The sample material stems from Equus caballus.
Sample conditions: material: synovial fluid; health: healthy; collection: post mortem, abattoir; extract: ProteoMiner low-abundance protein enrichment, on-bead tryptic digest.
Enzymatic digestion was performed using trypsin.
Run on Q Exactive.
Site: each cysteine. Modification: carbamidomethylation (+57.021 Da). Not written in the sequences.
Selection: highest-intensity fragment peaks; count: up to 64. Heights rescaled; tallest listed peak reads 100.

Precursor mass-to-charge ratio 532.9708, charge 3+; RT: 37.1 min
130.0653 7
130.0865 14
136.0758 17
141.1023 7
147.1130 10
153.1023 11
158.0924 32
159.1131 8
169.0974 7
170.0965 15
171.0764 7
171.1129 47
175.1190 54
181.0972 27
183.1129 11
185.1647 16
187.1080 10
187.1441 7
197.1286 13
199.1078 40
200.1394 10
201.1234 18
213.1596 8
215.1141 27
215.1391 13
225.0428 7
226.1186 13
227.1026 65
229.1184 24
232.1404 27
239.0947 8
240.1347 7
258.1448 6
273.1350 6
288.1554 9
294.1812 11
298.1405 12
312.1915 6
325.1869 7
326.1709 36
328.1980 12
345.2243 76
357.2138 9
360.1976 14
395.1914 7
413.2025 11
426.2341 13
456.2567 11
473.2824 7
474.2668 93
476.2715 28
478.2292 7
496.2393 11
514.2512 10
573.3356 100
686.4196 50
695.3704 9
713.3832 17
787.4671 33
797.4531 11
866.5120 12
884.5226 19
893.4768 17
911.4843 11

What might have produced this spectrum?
{"KAPQ[Deamidated]VSTPTLVEIGR": 0.95}

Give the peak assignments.
175.1190: y1
232.1404: y2
345.2243: y3
474.2668: y4
573.3356: y5
686.4196: y6
787.4671: y7
884.5226: y8
200.1394: b2
426.2341: b4
713.3832: b7
911.4843: b9
158.0924: y1-NH3
215.1141: y2-NH3
328.1980: y3-NH3
456.2567: y4-H2O
866.5120: y8-H2O
183.1129: b2-NH3
695.3704: b7-H2O
893.4768: b9-H2O
141.1023: internal AP-CO
159.1131: internal VS-CO
169.0974: internal AP
171.1129: internal IG
181.0972: internal TP-H2O
185.1647: internal LV-CO
187.1080: internal VS
187.1441: internal TL-CO
197.1286: internal TL-H2O
199.1078: internal TP
201.1234: internal Q[Deamidated]V-CO
213.1596: internal LV
215.1391: internal TL
227.1026: internal PQ[Deamidated]
229.1184: internal Q[Deamidated]V
288.1554: internal VST
294.1812: internal PTL-H2O
298.1405: internal APQ[Deamidated]
312.1915: internal PTL
326.1709: internal PQ[Deamidated]V
413.2025: internal PQ[Deamidated]VS
514.2512: internal PQ[Deamidated]VST

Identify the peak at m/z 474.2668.
The ion y4 gives the peak at m/z 474.2668; it corresponds to the last 4 residues (EIGR), charge 1+.

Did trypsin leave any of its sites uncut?
1 in total, after K1.

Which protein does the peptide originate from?
Albumin (ALB, P35747), residues 437 to 451.

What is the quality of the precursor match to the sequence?
Error in ppm: +1.4 (calculated m/z 532.9700).